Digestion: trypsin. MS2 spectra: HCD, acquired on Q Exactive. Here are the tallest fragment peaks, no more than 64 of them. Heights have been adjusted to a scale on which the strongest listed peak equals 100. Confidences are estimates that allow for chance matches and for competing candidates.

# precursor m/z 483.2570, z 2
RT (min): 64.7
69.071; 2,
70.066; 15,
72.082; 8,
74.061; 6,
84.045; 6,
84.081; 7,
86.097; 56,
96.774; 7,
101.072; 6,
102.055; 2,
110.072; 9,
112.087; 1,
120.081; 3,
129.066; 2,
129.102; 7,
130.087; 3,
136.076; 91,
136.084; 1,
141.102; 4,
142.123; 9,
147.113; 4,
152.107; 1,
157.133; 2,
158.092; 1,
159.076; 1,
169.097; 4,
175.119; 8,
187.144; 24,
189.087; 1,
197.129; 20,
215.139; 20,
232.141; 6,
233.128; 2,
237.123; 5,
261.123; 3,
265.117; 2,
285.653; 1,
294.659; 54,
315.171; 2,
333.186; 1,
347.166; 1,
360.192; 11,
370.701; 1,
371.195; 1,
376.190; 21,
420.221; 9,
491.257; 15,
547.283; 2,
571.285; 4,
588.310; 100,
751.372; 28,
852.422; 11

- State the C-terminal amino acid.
  That is arginine (R).

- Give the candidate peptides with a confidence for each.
  ITYPASTGR, secure, 99%

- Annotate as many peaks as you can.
  70.066: immonium P, 74.061: immonium T, 86.097: immonium L/I, 112.087: immonium R-NH3, 136.076: immonium Y, 141.102: int(PA-CO), 158.092: y1-NH3, 159.076: int(AS), 169.097: int(PA), 175.119: y1, 187.144: a2, 189.087: int(ST), 197.129: b2-H2O, 215.139: b2, 232.141: y2, 233.128: int(YP-CO), 237.123: int(TY-CO), 261.123: int(YP), 265.117: int(TY), 285.653: y6-H2O²⁺, 294.659: y6²⁺, 333.186: y3, 360.192: b3-H2O, 376.190: y7²⁺, 420.221: y4, 491.257: y5, 571.285: y6-NH3, 588.310: y6, 751.372: y7, 852.422: y8